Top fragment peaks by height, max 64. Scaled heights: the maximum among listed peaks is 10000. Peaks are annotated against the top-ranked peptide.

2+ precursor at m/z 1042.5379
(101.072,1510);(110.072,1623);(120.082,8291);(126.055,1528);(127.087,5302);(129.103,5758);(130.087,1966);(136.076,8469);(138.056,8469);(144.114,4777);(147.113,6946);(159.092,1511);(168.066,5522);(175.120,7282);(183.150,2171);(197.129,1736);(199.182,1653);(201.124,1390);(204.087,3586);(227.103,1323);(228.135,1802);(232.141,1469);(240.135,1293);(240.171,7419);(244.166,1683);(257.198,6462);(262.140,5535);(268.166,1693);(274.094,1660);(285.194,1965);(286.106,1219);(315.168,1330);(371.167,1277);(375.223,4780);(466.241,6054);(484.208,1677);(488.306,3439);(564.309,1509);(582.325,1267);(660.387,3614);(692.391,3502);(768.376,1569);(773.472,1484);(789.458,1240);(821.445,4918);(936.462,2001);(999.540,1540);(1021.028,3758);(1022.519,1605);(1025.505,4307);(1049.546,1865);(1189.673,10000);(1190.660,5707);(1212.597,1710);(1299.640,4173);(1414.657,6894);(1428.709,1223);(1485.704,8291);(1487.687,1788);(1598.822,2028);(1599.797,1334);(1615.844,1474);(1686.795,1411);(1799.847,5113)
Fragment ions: Y immonium (136.076), F immonium (120.082), y(13) (1485.704), y(1) (147.113), y(12) (1414.657), a(2) (257.198), y(1)-H2O (129.103), y(2) (262.140), y(17) (1799.847), y(7) (821.445), y(3) (375.223), a(1) (144.114), y(11) (1299.640), y(6) (692.391), y(4) (488.306), y(14) (1598.822), y(8) (936.462), y(1)-NH3 (130.087), b(2) (285.194), y(9) (1049.546), internal-LGG (228.135), y(10) (1212.597), b(2)-NH3 (268.166), b(8)-NH3 (768.376), internal-SL (201.124), b(6)-NH3 (582.325)
Peptide call: [Carbamyl]-KLGGSLADSYLDEGFLLDK (prob. 99%)
From protein: T-complex protein 1 subunit beta (CCT2, P78371)
Observed mass: 2083.061 Da
Stretches of unproven order: K1-L2, G3-S5, G14-F15

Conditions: Sampled organism(s): Homo sapiens. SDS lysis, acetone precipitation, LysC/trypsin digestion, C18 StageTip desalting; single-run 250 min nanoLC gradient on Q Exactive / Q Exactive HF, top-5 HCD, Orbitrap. Experimental condition: material: cell line; strain: IGROV1. Peptides were generated by digestion with trypsin. Precursors were fragmented using HCD.